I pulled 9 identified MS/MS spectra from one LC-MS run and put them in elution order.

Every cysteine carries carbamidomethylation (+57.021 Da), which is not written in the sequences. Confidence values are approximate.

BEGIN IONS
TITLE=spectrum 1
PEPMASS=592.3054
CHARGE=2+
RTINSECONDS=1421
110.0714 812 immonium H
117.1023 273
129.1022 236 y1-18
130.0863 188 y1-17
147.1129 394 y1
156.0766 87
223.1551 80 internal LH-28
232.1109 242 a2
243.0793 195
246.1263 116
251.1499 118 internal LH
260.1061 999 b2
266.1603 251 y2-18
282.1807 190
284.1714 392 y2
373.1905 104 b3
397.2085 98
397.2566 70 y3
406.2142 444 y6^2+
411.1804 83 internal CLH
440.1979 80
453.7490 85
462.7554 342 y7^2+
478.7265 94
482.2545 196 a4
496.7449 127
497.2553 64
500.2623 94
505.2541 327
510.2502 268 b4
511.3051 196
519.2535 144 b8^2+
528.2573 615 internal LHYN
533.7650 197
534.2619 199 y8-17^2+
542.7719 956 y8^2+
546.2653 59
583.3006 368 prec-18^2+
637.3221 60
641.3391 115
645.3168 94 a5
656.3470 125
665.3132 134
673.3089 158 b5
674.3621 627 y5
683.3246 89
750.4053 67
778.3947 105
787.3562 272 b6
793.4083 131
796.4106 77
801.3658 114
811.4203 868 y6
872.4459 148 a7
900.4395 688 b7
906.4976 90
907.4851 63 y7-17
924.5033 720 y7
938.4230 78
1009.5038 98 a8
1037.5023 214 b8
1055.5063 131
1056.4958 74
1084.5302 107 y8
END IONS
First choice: VCLHYNLHK [99%]
Calculated mass: 1182.5968 Da
Explained intensity: 76%
Observed mass: 1182.596 Da
Residues the ladder does not order: none

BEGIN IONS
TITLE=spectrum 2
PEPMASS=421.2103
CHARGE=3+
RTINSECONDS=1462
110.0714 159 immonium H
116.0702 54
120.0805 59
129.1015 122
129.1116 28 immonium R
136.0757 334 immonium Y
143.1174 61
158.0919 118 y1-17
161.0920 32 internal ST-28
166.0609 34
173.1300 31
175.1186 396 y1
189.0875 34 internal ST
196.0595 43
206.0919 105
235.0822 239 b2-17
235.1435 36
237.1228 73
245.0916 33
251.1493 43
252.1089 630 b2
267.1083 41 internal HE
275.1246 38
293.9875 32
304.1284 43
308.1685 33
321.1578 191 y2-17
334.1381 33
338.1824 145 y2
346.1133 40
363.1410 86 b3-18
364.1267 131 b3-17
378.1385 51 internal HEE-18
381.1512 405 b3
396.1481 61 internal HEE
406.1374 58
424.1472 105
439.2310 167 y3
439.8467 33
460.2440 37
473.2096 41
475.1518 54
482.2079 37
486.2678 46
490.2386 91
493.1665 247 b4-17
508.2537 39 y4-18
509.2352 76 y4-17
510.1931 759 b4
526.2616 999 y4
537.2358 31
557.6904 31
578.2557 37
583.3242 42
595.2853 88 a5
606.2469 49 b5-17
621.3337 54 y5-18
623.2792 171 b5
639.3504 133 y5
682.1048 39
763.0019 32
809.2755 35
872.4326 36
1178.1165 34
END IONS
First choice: NHEEIISTYR [99%]
Calculated mass: 1260.6099 Da
Explained intensity: 77%
Observed mass: 1260.609 Da
Residues the ladder does not order: N1-H2

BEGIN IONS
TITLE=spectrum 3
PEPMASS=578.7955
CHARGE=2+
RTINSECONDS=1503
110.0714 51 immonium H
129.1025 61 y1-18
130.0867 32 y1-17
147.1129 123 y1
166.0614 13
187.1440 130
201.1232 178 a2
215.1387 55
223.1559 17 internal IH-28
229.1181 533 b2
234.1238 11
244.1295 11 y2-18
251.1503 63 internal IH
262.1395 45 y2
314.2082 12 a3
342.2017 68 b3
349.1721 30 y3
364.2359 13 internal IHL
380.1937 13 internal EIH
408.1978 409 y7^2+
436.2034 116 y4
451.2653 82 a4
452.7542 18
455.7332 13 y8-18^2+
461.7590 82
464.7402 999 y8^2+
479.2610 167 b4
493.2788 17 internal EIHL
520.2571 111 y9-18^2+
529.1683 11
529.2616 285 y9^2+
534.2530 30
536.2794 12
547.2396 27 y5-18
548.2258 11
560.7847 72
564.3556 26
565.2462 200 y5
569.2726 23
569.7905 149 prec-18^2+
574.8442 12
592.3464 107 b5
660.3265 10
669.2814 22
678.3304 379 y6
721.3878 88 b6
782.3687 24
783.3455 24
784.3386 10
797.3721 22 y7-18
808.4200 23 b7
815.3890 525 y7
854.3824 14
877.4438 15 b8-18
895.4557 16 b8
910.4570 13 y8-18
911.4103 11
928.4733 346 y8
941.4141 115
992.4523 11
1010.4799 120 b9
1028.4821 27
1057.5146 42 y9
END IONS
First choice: VEIHLESSDK [99%]
Calculated mass: 1155.5772 Da
Explained intensity: 88%
Observed mass: 1155.576 Da
Residues the ladder does not order: none

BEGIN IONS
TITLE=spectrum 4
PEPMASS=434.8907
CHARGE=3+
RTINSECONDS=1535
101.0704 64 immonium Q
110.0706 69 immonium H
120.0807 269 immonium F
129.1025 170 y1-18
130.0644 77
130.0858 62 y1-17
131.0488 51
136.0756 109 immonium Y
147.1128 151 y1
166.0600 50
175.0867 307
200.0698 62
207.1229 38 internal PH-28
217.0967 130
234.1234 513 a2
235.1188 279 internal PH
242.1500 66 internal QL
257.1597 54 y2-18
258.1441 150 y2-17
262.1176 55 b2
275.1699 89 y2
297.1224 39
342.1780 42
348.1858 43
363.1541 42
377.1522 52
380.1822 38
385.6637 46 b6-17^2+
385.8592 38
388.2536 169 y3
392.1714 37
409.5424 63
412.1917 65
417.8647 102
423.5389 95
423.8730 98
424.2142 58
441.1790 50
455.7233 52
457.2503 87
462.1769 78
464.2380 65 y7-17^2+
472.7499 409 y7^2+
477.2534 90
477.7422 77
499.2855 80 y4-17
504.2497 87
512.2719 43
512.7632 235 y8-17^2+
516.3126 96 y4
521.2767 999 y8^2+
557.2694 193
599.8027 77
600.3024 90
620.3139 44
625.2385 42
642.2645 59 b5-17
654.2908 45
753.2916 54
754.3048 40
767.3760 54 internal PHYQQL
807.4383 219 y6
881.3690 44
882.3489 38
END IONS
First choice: NFPHYQQLQK [99%]
Calculated mass: 1301.6517 Da
Explained intensity: 63%
Observed mass: 1301.650 Da
Residues the ladder does not order: N1-F2, Y5-Q6

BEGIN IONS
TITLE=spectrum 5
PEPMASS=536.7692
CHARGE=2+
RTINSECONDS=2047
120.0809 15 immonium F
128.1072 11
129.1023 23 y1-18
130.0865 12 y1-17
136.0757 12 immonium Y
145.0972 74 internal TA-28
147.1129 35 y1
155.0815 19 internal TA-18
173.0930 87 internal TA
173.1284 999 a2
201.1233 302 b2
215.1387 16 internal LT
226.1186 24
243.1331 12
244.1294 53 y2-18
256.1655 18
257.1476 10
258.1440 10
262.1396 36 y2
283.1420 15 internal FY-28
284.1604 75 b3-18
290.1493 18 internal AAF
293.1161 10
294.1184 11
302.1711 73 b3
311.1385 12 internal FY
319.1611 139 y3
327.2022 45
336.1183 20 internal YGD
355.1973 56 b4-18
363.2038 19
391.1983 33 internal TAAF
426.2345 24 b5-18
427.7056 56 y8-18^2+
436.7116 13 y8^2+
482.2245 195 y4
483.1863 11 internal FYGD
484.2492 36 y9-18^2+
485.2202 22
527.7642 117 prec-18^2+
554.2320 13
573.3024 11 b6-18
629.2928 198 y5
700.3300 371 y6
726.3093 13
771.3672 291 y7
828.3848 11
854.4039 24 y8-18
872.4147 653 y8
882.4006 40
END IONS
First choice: SLTAAFYGDK [99%]
Calculated mass: 1071.5237 Da
Explained intensity: 94%
Observed mass: 1071.524 Da
Residues the ladder does not order: S1-L2

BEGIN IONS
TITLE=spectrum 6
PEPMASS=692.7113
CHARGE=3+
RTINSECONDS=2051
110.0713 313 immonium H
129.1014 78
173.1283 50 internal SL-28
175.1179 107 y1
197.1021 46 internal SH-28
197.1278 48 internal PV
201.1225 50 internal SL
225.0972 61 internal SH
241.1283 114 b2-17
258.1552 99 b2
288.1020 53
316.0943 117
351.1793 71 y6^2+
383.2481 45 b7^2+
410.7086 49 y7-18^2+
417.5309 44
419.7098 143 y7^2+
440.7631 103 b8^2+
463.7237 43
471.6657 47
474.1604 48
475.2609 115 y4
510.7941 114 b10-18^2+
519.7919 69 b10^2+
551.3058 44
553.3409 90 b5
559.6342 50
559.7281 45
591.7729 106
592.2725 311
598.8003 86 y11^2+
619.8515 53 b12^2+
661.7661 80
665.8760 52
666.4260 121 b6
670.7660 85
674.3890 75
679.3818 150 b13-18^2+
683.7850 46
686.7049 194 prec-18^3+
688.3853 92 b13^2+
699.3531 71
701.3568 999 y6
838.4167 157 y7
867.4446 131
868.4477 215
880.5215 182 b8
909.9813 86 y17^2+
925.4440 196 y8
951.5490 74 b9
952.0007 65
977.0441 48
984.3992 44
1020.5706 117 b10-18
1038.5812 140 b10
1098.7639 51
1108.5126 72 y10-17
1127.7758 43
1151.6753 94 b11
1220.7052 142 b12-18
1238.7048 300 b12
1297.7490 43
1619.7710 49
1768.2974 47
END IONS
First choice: TRPVVIVDASLSHPESVNR [99%]
Calculated mass: 2075.1124 Da
Explained intensity: 70%
Observed mass: 2075.112 Da
Residues the ladder does not order: T1-R2, P3-V5, P14-E15, S16-N18

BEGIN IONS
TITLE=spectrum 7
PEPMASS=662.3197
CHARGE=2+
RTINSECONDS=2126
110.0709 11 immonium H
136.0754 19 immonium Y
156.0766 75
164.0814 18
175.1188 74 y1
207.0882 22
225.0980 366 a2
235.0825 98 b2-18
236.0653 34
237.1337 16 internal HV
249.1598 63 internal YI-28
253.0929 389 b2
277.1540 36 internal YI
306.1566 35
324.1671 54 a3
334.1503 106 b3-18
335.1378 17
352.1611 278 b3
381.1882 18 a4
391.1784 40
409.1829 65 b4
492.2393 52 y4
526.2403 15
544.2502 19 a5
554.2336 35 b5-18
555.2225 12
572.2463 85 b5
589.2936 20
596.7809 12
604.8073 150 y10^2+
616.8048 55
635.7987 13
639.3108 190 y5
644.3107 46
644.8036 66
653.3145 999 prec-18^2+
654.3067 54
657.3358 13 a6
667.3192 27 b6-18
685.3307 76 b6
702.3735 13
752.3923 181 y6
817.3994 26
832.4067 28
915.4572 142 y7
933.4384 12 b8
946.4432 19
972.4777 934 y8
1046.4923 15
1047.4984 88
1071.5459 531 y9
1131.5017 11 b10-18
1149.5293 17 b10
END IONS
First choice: DHVGYIFTTDR [99%]
Calculated mass: 1322.6255 Da
Explained intensity: 88%
Observed mass: 1322.625 Da
Residues the ladder does not order: T9-D10

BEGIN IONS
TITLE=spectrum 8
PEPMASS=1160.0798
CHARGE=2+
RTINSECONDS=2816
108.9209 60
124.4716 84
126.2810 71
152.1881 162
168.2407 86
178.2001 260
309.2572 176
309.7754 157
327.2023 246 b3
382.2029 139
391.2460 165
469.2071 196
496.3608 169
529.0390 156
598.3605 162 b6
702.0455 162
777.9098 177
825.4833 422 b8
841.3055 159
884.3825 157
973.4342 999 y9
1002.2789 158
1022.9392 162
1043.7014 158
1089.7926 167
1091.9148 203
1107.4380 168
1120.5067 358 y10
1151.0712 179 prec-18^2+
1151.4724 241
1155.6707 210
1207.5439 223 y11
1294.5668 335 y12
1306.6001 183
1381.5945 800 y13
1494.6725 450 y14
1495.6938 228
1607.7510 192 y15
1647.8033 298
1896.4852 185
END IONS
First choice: IVNVTANLISSSFPEANSGNER [90%]
Calculated mass: 2318.1503 Da
Explained intensity: 47%
Observed mass: 2318.145 Da
Residues the ladder does not order: I1-N3, V4-A6, P14-R22

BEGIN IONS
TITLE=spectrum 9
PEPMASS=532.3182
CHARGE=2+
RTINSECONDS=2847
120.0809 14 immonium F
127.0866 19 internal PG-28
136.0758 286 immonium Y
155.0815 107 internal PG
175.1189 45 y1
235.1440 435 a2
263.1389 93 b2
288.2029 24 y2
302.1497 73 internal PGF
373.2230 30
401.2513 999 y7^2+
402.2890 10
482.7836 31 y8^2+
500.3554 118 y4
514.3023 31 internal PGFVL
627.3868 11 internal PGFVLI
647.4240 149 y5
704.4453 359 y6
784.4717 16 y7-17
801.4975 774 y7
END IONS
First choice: VYPGFVLIR [99%]
Calculated mass: 1062.6226 Da
Explained intensity: 99%
Observed mass: 1062.622 Da
Residues the ladder does not order: V6-L7

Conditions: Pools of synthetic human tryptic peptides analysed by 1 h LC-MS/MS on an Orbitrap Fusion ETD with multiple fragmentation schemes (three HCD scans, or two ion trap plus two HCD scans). Experimental condition: run type: standard. Fragmentation used: HCD. The sample consists of synthetic peptides.